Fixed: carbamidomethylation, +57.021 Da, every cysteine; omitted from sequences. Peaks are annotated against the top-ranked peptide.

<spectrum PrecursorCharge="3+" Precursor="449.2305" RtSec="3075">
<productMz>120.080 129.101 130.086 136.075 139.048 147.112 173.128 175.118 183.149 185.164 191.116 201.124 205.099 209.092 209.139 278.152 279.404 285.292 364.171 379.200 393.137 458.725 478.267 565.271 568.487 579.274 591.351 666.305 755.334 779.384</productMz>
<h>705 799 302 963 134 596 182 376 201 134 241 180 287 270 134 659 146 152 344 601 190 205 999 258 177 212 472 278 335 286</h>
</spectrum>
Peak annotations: y1 at 147.112, y2 at 278.152, y3 at 379.200, y4 at 478.267, y5 at 591.351, b7 at 755.334, y1-H2O at 129.101, y1-NH3 at 130.086, internal-VT-CO at 173.128, internal-VT at 201.124, internal-GDGY at 393.137, F immonium at 120.080, Y immonium at 136.075
Putative peptide: SKFGDGYIVTMK
Chance of being right: 0.90
Modifications: none
Elemental formula: C61H96N14O18S
Calculated mass: 1344.6748 Da
Intensity explained: 65%
Bonds covered: 5 of 11
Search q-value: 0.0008
Taxon: Homo sapiens
Order taken from the database: S1-Y7

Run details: The specimen is from Homo sapiens. Sample conditions: material: retinal pigment epithelium, organelle-enriched fraction; clinical group: early AMD (Minnesota Grading System stage 2). The digest was prepared with trypsin. MS/MS acquired on Orbitrap Fusion Lumos.